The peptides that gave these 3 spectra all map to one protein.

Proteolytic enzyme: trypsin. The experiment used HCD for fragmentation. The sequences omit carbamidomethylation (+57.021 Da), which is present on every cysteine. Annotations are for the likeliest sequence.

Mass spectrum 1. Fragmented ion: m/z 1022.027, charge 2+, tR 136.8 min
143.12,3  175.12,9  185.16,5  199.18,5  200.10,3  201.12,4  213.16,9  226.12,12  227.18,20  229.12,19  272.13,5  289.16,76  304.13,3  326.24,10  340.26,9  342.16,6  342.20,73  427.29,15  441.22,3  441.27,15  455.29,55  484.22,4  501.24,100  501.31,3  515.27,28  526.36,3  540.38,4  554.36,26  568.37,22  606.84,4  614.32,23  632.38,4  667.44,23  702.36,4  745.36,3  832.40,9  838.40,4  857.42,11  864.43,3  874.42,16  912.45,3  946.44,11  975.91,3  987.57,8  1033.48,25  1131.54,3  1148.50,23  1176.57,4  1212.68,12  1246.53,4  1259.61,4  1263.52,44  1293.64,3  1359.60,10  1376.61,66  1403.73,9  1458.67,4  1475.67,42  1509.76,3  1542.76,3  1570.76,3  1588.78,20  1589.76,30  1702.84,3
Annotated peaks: 175.12 y(1) | 289.16 y(2) | 501.24 y(4) | 614.32 y(5) | 745.36 y(6) | 832.40 y(7) | 946.44 y(8) | 1033.48 y(9) | 1148.50 y(10) | 1263.52 y(11) | 1376.61 y(12) | 1475.67 y(13) | 229.12 b(2) | 342.20 b(3) | 455.29 b(4) | 568.37 b(5) | 667.44 b(6) | 272.13 y(2)-NH3 | 484.22 y(4)-NH3 | 1570.76 y(14)-H2O | 201.12 a(2) | 427.29 a(4) | 185.16 internal-LV-CO | 199.18 internal-II-CO | 213.16 internal-LV | 227.18 internal-II | 326.24 internal-ILV | 340.26 internal-IIL | 441.27 internal-LVID
Proposed peptide: LDIILVIDDSNSMLPDNR (99%)

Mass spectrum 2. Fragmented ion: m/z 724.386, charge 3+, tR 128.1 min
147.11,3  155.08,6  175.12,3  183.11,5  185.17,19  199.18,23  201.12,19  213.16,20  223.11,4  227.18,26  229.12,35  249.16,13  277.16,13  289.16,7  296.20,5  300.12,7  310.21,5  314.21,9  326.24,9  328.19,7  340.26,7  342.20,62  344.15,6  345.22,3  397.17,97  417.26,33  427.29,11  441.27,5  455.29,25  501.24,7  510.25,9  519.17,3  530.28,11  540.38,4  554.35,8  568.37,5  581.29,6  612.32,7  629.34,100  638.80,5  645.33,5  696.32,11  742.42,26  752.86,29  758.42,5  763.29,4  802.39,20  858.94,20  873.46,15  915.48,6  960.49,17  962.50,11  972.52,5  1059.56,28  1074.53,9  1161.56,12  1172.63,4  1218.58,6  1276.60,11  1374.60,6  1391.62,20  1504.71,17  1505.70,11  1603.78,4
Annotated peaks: 147.11 y(1) | 417.26 y(3) | 629.34 y(5) | 742.42 y(6) | 873.46 y(7) | 960.49 y(8) | 1074.53 y(9) | 1161.56 y(10) | 581.29 y(10)++ | 1276.60 y(11) | 638.80 y(11)++ | 1391.62 y(12) | 696.32 y(12)++ | 1504.71 y(13) | 752.86 y(13)++ | 1603.78 y(14) | 802.39 y(14)++ | 858.94 y(15)++ | 915.48 y(16)++ | 229.12 b(2) | 342.20 b(3) | 455.29 b(4) | 568.37 b(5) | 612.32 y(5)-NH3 | 1374.60 y(12)-NH3 | 201.12 a(2) | 314.21 a(3) | 427.29 a(4) | 540.38 a(5) | 185.17 internal-LV-CO | 199.18 internal-II-CO | 213.16 internal-LV | 227.18 internal-II | 326.24 internal-ILV | 328.19 internal-VID | 340.26 internal-IIL | 344.15 internal-IDD | 441.27 internal-LVID
Proposed peptide: LDIILVIDDSNSMLPDNRK (99%)

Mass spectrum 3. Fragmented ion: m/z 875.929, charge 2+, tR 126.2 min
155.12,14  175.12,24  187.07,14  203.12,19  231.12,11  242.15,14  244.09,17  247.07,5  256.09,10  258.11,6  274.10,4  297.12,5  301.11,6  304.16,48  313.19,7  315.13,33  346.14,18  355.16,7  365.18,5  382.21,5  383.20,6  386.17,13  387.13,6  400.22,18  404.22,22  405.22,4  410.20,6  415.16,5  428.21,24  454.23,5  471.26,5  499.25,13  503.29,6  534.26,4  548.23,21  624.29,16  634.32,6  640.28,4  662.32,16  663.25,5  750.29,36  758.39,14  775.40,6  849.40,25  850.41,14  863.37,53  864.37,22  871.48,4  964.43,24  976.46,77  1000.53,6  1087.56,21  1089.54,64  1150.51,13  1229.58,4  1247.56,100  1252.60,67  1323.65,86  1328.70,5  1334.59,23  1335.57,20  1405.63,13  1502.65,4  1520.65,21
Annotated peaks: 175.12 y(1) | 304.16 y(2) | 548.23 y(4) | 663.25 y(5) | 750.29 y(6) | 863.37 y(7) | 976.46 y(8) | 1089.54 y(9) | 1252.60 y(10) | 1323.65 y(11) | 187.07 b(2) | 258.11 b(3) | 315.13 b(4) | 428.21 b(5) | 499.25 b(6) | 662.32 b(7) | 775.40 b(8) | 297.12 b(4)-H2O | 410.20 b(5)-H2O | 400.22 a(5) | 471.26 a(6) | 634.32 a(7) | 242.15 internal-AGI | 244.09 internal-DAG | 313.19 internal-AGIA
Proposed peptide: ADAGIAYIIISDEDER (99%)

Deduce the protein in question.
VWFA domain-containing protein (B9G79_15300, A0A1Z3NBI4, Bdellovibrio bacteriovorus).

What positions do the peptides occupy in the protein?
LDIILVIDDSNSMLPDNR (69-86), LDIILVIDDSNSMLPDNRK (69-87), ADAGIAYIIISDEDER (200-215).

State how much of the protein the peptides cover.
Together they cover 35 out of 406 residues (9%).